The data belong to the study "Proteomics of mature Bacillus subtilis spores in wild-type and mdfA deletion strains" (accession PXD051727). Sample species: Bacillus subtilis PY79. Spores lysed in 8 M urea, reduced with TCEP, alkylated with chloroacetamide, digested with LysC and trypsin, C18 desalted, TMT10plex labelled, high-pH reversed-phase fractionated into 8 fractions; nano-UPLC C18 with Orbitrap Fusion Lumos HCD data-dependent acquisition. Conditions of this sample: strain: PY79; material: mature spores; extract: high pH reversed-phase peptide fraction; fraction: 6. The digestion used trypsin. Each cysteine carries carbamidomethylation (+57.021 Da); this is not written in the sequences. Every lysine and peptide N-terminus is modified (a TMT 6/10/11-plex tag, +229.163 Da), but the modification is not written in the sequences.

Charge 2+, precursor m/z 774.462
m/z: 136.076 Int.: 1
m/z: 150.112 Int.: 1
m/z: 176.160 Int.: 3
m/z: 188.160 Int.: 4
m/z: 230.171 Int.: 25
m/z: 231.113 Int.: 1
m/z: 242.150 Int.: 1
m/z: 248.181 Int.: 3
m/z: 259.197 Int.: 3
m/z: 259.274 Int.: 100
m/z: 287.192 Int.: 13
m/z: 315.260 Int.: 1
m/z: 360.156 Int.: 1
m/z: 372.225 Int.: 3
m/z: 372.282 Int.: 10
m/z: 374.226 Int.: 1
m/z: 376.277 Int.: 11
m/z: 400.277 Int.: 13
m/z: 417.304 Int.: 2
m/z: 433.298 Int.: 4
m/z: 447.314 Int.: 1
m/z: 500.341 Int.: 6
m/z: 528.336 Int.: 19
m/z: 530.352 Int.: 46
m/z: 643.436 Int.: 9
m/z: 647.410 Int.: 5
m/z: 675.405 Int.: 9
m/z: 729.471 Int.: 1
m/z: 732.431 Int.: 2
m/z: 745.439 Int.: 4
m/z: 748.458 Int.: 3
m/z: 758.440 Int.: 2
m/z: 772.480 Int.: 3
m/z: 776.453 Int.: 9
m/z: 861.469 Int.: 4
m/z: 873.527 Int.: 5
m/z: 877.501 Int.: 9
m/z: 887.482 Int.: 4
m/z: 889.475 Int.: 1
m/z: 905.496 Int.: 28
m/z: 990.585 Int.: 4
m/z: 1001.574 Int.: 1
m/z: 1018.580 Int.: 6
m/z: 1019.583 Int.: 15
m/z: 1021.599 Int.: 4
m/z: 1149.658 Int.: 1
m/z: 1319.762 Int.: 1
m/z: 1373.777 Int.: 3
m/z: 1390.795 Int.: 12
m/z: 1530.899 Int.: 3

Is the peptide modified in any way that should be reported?
Negative.

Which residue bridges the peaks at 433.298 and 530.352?
A difference of 97.054 is observed; it matches proline (P), residue mass 97.053.

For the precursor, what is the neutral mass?
1546.909 Da, where the mass equals 2 times (m/z − 1.00728).

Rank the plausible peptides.
GLQFTELPGK (almost certain)

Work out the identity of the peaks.
230.17 intact tag, 242.15 int. LQ, 259.20 a1, 287.19 b1, 372.28 a2, 376.28 y1, 400.28 b2, 433.30 y2, 500.34 a3, 528.34 b3, 530.35 y3, 643.44 y4, 647.41 a4, 675.41 b4, 748.46 a5, 758.44 b5-H2O, 772.48 y5, 776.45 b5, 873.53 y6, 877.50 a6, 887.48 b6-H2O, 905.50 b6, 990.59 a7, 1018.58 b7

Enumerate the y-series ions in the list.
y1, y2, y3, y4, y5 and y6.